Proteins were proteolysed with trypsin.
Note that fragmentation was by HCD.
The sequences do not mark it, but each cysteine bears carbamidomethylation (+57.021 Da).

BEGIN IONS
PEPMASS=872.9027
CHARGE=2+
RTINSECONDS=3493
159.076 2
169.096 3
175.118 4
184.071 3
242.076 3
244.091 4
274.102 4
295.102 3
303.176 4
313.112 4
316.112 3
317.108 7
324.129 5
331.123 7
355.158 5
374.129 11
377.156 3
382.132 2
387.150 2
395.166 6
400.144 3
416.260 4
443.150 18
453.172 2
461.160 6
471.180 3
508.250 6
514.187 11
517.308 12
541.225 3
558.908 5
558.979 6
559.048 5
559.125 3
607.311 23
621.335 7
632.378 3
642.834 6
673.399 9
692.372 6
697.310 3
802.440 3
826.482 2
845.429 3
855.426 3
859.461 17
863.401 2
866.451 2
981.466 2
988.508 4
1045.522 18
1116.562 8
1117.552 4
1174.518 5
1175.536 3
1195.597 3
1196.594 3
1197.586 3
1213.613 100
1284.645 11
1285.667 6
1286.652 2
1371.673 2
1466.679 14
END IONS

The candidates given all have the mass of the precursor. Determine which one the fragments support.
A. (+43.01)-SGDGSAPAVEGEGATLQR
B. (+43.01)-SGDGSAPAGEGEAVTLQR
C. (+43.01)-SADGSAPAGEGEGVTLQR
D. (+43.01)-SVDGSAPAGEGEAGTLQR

Answer C: (+43.01)-SADGSAPAGEGEGVTLQR.

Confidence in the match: good
Peak labels: [(1213.613, "y12+"), (607.311, "y12++"), (443.150, "b5-H2O+"), (1045.522, "y10+"), (859.461, "y8+"), (517.308, "y4+"), (514.187, "b6-H2O+"), (1284.645, "y13+"), (374.129, "b4+"), (673.399, "y6+"), (1116.562, "y11+"), (317.108, "b3+"), (331.123, "ADGS internal"), (642.834, "y13++"), (461.160, "b5+"), (355.158, "PAGE internal"), (175.118, "y1+"), (988.508, "y9+"), (416.260, "y3+"), (303.176, "y2+"), (244.091, "ADG internal"), (184.071, "b2-H2O+"), (802.440, "y7+"), (316.112, "EGE internal"), (1196.594, "y12-NH3+"), (169.096, "AP internal"), (1195.597, "y12-H2O+"), (541.225, "PAGEGE internal"), (159.076, "SA internal"), (1371.673, "y14+")]